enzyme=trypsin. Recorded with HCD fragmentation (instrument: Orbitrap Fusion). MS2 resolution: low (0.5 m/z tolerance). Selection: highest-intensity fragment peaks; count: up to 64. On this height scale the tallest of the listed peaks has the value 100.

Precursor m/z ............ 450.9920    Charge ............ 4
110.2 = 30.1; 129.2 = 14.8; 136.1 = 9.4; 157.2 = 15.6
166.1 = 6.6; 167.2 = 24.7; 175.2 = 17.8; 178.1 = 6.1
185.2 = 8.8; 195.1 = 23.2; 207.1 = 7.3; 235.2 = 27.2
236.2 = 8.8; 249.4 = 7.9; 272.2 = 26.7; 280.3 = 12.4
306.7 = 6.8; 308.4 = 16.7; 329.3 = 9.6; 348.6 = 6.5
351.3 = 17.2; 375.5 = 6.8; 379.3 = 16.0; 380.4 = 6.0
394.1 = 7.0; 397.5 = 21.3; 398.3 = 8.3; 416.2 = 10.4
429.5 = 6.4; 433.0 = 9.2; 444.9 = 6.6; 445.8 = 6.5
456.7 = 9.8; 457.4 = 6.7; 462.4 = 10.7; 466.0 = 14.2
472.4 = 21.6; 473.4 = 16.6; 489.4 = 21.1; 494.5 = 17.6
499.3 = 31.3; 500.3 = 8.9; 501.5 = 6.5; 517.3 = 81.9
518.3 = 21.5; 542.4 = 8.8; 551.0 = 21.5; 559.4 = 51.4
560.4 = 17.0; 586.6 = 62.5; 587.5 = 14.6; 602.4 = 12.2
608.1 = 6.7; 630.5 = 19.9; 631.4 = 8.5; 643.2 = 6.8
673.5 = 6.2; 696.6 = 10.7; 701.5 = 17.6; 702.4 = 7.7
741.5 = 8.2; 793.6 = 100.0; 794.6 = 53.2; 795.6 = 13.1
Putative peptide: RN(deam)GSTIAIGHPHPSTVR [near certain]
Calculated monoisotopic mass: 1799.9391 Da | Precursor error: -0.1 ppm | Bonds covered: 13 of 16 | Measured neutral mass: 1799.939 Da | Order not fixed by the main ion series: R1-N2, S14-V16
Peaks accounted for:
- imm H, 110.2
- a1, 129.2
- y1-H2O, 157.2
- y1, 175.2
- b2, 272.2
- y5^2, 280.3
- b3, 329.3
- b7^2, 351.3
- y7^2, 397.5
- b4, 416.2
- y4, 462.4
- y8^2, 466.0
- a5, 489.4
- y9^2, 494.5
- b5-H2O, 499.3
- b5, 517.3
- b5 13C, 518.3
- y10^2, 551.0
- y5, 559.4
- y5 13C, 560.4
- y11^2, 586.6
- a6, 602.4
- b6, 630.5
- b6 13C, 631.4
- y12^2, 643.2
- a7, 673.5
- y6, 696.6
- b7, 701.5
- b7 13C, 702.4
- y7, 793.6
- y7 13C, 794.6